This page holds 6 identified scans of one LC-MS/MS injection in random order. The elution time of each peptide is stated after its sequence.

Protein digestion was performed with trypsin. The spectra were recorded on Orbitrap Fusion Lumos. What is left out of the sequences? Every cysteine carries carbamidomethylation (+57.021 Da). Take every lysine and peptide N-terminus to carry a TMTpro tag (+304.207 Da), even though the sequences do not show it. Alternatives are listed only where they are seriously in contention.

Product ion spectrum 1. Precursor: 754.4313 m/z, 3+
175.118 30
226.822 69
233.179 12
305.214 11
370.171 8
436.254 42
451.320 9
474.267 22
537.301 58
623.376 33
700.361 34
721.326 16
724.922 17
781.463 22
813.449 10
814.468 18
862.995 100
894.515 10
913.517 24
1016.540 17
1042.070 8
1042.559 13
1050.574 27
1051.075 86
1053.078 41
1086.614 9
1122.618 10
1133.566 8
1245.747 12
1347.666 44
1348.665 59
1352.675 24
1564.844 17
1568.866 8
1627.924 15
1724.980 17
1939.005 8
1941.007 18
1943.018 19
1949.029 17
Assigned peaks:
  175.118 y1 +R
  474.267 y4 +AVE
  700.361 y6 +PE
  813.449 y7 +L
  1245.747 y8 +K
  623.376 y8++
  1627.924 y12
  814.468 y12++
  1724.980 y13 +P
  862.995 y13++
  913.517 y14++ +T
  436.254 b1 +M
  537.301 b2 +T
  1016.540 b7
  724.922 b8++ +K
  781.463 b9++ +L
  894.515 b11++ +PE
  305.214 intact tag
Assignment: MTPPGLDKLPEAVER, 99%
Retention time: 71.9 min

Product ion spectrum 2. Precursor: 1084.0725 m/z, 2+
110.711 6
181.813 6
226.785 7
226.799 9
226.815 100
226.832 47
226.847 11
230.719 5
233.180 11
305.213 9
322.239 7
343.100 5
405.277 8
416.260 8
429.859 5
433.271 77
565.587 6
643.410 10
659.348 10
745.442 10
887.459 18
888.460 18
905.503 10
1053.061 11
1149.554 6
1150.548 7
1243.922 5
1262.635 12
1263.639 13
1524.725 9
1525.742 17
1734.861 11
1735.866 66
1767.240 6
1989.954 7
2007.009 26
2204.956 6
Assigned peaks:
  416.260 y3 +IQR
  659.348 y5 +NE
  887.459 y7 +VE
  1149.554 y9 +FD
  1262.635 y10 +L
  1524.725 y12 +FD
  1734.861 y14 +PI
  433.271 b1 +Q
  643.410 b3 +PI
  905.503 b5 +FD
  1263.639 b8-NH3
  405.277 a1
  305.213 intact tag
  888.460 y7 13C
  1150.548 y9 13C
Assignment: QPIFDLFDVENEIQR, 99%
Retention time: 90.7 min

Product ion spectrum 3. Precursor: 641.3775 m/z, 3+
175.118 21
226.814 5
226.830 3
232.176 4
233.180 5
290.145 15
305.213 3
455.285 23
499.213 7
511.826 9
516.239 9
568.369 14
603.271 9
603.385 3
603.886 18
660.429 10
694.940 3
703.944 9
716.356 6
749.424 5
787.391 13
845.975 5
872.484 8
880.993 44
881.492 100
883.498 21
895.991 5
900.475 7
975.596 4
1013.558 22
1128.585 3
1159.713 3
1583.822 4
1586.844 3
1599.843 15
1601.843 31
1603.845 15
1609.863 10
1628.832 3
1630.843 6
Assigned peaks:
  175.118 y1 +R
  290.145 y2 +D
  516.239 y4 +PE
  603.271 y5 +S
  716.356 y6 +L
  787.391 y7 +A
  900.475 y8 +L
  1013.558 y9 +L
  1128.585 y10 +D
  455.285 b3++ +GKD
  511.826 b4++ +L
  568.369 b5++ +L
  603.886 b6++ +A
  660.429 b7++ +L
  703.944 b8++ +S
  499.213 y4-NH3
  694.940 b8-H2O++
  305.213 intact tag
Assignment: GKDLLALSPEDR, 99%
Retention time: 64.7 min

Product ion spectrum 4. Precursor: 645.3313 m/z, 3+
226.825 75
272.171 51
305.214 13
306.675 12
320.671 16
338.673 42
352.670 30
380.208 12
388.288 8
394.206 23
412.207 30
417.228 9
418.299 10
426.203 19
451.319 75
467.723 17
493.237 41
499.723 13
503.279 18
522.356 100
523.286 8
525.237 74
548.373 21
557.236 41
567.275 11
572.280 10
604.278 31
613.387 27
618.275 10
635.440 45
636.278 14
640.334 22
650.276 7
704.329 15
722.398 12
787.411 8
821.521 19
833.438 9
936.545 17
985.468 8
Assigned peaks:
  451.319 y1 +K
  522.356 y2 +A
  635.440 y3 +L
  821.521 y4 +W
  936.545 y5 +D
  567.275 b2 +M(+15.99)D
  704.329 b3 +H
  352.670 b3++
  426.203 b4++ +F
  499.723 b5++ +M(+15.99)
  557.236 b6++ +D
  650.276 b7++ +W
  503.279 b2-CH4SO
  640.334 b3-CH4SO
  305.214 intact tag
Assignment: M(+15.99)DHFM(+15.99)DWLAK, 99%
Retention time: 68.2 min

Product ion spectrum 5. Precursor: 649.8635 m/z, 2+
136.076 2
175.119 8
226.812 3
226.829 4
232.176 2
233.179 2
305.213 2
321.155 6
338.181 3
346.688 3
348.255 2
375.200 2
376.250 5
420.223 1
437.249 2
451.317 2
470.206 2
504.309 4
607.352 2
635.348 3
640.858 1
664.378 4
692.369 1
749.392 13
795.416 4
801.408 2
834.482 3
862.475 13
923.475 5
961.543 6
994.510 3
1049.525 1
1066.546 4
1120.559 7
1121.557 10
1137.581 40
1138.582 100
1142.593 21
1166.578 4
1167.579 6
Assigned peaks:
  175.119 y1 +R
  338.181 y2 +Y
  437.249 y3 +V
  607.352 y5 +GL
  664.378 y6 +G
  795.416 y7 +M
  923.475 y8 +Q
  376.250 b1 +A
  504.309 b2 +Q
  635.348 b3 +M
  692.369 b4 +G
  749.392 b5 +G
  862.475 b6 +L
  961.543 b7 +V
  321.155 y2-NH3
  420.223 y3-NH3
  348.255 a1
  834.482 a6
  640.858 precursor-H2O++
  136.076 imm. Y
  305.213 intact tag
Assignment: AQMGGLVYR, 99%
Retention time: 55.5 min

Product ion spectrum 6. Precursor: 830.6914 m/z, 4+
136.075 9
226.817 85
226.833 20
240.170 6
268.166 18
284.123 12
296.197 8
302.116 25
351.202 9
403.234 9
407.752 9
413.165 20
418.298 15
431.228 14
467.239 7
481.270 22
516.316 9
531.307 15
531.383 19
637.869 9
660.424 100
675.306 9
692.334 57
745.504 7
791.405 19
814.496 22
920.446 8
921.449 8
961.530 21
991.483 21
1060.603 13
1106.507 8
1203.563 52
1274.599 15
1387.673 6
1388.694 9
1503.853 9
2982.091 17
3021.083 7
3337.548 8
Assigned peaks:
  692.334 y5
  791.405 y6 +V
  920.446 y7 +E
  991.483 y8 +A
  1106.507 y9 +D
  1203.563 y10 +P
  1274.599 y11 +A
  1387.673 y12 +I
  418.298 b1 +I
  531.383 b2 +L
  660.424 b3 +E
  814.496 b5 +PG
  961.530 b6 +M(+15.99)
  1060.603 b7 +V
  675.306 y5-NH3
  268.166 internal PGL
  284.123 internal EPG
  302.116 internal PGM(+15.99)
  413.165 internal PDAE
  431.228 internal PGLY
  136.075 imm. Y
  921.449 y7 13C
Assignment: ILEPGM(+15.99)VLTVEPGLYIAPDAEVPEQYR, 99%
Retention time: 88.8 min